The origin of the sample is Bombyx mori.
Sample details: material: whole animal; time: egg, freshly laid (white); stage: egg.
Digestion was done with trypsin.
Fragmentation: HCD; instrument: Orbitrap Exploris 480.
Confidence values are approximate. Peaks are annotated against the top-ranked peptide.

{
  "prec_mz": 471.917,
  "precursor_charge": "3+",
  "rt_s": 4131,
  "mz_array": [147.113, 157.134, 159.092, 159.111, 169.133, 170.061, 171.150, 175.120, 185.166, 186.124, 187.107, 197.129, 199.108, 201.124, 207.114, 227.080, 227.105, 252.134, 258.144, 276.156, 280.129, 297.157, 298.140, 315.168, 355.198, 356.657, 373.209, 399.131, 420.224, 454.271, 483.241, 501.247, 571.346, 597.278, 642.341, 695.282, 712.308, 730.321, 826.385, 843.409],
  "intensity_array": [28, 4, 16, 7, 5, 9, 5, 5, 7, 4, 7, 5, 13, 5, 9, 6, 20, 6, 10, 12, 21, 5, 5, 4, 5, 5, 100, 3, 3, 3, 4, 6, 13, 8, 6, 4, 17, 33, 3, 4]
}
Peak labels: 147.113 y(1), 276.156 y(2), 373.209 y(3), 187.107 y(3)++, 571.346 y(5), 315.168 b(2), 501.247 b(3), 730.321 b(5), 843.409 b(6), 258.144 y(2)-H2O, 355.198 y(3)-H2O, 454.271 y(4)-H2O, 297.157 b(2)-H2O, 298.140 b(2)-NH3, 483.241 b(3)-H2O, 597.278 b(4)-H2O, 712.308 b(5)-H2O, 356.657 b(5)-H2O++, 169.133 VP-CO internal, 197.129 VP internal, 199.108 PE-CO internal, 227.105 PE internal, 159.092 Imm-W
Possible sequences:
  (cam)-EKWNDLVVPEK | about even, 50%
  EK(cam)WNDLVVPEK | less likely, 20%
  none of these | less likely, 30%
Positional isomers that this scan does not fully resolve.